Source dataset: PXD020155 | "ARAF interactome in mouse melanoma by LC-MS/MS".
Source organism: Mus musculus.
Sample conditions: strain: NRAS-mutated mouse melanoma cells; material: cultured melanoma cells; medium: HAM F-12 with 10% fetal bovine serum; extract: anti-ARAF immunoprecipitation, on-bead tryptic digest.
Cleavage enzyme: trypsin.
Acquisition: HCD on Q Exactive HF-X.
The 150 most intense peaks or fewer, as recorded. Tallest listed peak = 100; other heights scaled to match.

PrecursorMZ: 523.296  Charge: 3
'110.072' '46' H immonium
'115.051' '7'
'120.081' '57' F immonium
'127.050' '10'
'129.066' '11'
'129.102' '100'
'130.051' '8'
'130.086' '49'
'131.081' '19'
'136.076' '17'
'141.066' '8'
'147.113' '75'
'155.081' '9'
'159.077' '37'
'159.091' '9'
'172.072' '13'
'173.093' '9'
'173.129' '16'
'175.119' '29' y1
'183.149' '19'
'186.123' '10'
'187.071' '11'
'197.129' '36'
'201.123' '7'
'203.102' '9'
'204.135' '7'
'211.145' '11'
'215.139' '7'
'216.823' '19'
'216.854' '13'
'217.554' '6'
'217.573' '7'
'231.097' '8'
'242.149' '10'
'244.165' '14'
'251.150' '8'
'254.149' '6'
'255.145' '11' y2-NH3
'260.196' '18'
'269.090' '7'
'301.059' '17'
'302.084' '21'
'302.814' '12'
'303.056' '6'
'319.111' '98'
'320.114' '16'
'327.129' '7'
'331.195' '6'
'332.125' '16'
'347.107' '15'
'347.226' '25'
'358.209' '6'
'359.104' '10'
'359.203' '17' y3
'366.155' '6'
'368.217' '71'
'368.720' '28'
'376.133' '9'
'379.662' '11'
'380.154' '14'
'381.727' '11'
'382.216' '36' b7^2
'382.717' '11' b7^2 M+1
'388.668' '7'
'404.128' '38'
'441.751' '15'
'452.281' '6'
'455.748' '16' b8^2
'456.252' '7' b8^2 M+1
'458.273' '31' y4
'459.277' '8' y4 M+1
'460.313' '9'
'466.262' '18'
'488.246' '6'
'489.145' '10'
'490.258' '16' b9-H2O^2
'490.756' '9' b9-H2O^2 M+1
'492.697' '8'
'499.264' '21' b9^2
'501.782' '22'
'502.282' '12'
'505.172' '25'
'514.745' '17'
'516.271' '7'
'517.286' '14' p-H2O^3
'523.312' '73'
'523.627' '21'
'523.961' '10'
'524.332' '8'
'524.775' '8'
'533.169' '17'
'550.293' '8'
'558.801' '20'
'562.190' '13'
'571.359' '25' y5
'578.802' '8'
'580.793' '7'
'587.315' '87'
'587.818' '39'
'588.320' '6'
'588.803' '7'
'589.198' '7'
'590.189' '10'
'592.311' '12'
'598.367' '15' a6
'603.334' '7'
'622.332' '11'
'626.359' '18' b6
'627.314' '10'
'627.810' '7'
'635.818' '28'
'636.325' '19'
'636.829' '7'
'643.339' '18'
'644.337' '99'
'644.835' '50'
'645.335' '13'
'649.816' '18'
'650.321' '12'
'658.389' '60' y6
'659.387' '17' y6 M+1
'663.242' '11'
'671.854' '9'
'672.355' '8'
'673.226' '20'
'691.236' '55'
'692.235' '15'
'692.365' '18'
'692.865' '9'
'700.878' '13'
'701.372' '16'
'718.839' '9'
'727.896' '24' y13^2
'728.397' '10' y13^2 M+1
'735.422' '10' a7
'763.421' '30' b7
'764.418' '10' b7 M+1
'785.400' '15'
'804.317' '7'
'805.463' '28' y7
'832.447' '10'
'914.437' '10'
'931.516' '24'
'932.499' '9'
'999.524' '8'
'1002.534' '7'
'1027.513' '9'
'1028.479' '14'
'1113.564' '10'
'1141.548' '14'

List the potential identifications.
1. IGERGIHFSIVSPR [99%]

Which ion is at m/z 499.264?
The peak at m/z 499.264 is the ion b9^2, which here means the first 9 residues (IGERGIHFS), charge 2+.

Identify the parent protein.
Mediator of RNA polymerase II transcription subunit 25 (Med25, Q8VCB2), residues 173 to 186.

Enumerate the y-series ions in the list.
y1, y3, y4, y5, y6, y7 and y13.